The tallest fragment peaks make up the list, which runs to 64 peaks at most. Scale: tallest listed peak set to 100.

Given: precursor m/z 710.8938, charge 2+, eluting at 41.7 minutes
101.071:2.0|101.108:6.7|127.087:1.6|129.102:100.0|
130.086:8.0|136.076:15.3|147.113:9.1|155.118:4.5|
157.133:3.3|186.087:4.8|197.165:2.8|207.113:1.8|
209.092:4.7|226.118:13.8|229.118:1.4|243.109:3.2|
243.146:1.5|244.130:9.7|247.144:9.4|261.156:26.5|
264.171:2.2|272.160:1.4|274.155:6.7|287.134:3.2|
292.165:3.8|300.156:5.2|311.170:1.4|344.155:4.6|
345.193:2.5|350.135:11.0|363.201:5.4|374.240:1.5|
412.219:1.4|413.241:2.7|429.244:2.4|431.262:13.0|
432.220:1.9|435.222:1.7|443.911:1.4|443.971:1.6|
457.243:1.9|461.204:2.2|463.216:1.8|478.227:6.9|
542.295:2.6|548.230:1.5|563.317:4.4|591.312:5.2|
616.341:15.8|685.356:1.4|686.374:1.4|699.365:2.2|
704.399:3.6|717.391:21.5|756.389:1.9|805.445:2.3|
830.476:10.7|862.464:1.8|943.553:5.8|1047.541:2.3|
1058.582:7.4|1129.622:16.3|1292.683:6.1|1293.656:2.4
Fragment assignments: 147.113 [y1 +K], 261.156 [y2 +N], 374.240 [y3 +I], 431.262 [y4 +G], 616.341 [y6 +GQ], 717.391 [y7 +T], 830.476 [y8 +L], 943.553 [y9 +L], 1058.582 [y10 +D], 1129.622 [y11 +A], 1292.683 [y12 +Y], 292.165 [b2 +KY], 363.201 [b3 +A], 478.227 [b4 +D], 591.312 [b5 +L], 704.399 [b6 +L], 805.445 [b7 +T], 862.464 [b8 +G], 1047.541 [b10 +QG], 129.102 [y1-H2O], 130.086 [y1-NH3], 243.146 [y2-H2O], 244.130 [y2-NH3], 542.295 [y5-NH3], 300.156 [y6-NH3²⁺], 274.155 [b2-H2O], 345.193 [b3-H2O], 461.204 [b4-NH3], 101.108 [a1], 264.171 [a2], 563.317 [a5], 186.087 [internal GQ], 229.118 [internal DL], 243.109 [internal GQG], 272.160 [internal LTG], 287.134 [internal TGQ], 344.155 [internal TGQG], 350.135 [internal YAD], 413.241 [internal ADLL], 463.216 [internal YADL], 101.071 [imm Q], 136.076 [imm Y]
Peptide: KYADLLTGQGINK
Chance of being right: 99%
Could also be: none close
Modified residues: none | Molecular formula: C63H105N17O20 | Calculated mass: 1419.7722 Da | Bond coverage: 12 of 12 | Measured neutral mass: 1419.773 Da

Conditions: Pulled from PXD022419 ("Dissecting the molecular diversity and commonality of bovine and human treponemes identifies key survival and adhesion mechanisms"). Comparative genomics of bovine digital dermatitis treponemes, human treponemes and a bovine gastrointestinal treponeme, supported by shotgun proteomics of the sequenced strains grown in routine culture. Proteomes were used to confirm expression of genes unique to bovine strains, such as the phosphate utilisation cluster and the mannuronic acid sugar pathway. Experimental condition: material: cell pellet. Proteins were proteolysed with trypsin. Instrument | Q Exactive.